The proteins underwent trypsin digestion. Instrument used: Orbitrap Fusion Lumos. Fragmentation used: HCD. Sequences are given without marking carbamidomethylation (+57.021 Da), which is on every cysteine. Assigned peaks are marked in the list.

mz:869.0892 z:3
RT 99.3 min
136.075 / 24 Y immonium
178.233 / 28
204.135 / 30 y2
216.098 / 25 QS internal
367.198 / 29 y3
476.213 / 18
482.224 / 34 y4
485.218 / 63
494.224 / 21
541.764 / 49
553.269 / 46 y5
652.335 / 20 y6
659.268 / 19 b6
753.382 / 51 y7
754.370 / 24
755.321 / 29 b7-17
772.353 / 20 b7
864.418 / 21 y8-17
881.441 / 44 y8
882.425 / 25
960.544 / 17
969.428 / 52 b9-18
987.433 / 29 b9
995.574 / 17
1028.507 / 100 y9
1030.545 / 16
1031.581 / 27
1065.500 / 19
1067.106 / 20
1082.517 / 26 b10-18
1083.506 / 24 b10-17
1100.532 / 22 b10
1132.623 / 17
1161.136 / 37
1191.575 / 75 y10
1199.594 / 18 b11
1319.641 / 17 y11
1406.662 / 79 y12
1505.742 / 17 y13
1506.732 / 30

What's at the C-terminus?
K, lysine.

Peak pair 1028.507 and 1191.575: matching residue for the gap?
Observed 163.068, residue mass 163.063, matched to tyrosine (Y).

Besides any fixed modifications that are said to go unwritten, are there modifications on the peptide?
None to report.

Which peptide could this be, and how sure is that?
QAEESNLQSLVSQYFQTVADYGK (prob. 0.99)